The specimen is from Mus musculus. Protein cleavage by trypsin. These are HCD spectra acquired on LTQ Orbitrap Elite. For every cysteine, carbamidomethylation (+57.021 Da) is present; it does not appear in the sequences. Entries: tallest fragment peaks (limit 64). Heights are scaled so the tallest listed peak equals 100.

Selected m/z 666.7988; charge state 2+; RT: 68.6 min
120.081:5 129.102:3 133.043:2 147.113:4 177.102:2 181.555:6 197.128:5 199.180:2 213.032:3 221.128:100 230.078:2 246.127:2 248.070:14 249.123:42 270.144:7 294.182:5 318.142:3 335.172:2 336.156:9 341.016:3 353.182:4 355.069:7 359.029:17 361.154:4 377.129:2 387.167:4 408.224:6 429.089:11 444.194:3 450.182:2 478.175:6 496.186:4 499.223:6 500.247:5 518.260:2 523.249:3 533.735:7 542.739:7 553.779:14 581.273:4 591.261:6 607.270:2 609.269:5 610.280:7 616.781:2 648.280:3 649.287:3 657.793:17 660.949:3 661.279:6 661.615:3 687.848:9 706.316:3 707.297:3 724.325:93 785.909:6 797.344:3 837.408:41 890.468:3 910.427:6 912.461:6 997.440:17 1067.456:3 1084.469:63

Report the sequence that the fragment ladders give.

With m/z 666.7988 and charge 2+, the precursor has a neutral mass of 1331.583 Da.

y ions: C-terminus first, starting mass water plus a proton (19.018):
y1 147.113: +128.095 = K
y2 294.182: +147.069 = F
y3 408.224: +114.042 = N
y4 523.249: +115.025 = D
y5 610.280: +87.031 = S
y? 724.325: +114.045 = maybe N, or G + G
y? 837.408: +113.083 = L/I
y? 997.440: +160.032 = C(+57.02)
y? 1084.469: +87.029 = S
Gap between the last y ion and the whole peptide (MH+): 248.12 = a gap that may be F + T (this step gives no order)

b ions read from the N-terminal end; the starting point is a proton (1.007):
b2 249.123: +248.116 = a gap that may be F + T (this step gives no order)
b3 336.156: +87.033 = S
b4 496.186: +160.030 = C(+57.02)
b5 609.269: +113.083 = L/I

Reading, N- to C-terminus: <gap 248.116>SCL<gap 114.045>SDNFK (unresolved stretches are given as masses). Mass does not tell L from I, so L stands for either.

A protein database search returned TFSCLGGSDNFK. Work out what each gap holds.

248.116 = TF (calculated 248.116)
114.045 = GG (calculated 114.043)
Total: 1331.582 Da calculated, 1331.583 Da from the precursor.

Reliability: 0.99
Explained peaks:
120.081	Imm-F
129.102	y1-H2O
133.043	Imm-C(cam)
147.113	y1
221.128	a2
230.078	int. DN
248.070	int. SC
249.123	b2
294.182	y2
318.142	b3-H2O
336.156	b3
361.154	int. SCL
408.224	y3
478.175	b4-H2O
496.186	b4
499.223	y9++
523.249	y4
533.735	y10-H2O++
542.739	y10++
581.273	a5
591.261	b5-H2O
607.270	y11-H2O++
609.269	b5
610.280	y5
648.280	b6-H2O
649.287	y6-H2O
657.793	parent-H2O++
706.316	y7-H2O
707.297	y7-NH3
724.325	y7
837.408	y8
997.440	y9
1084.469	y10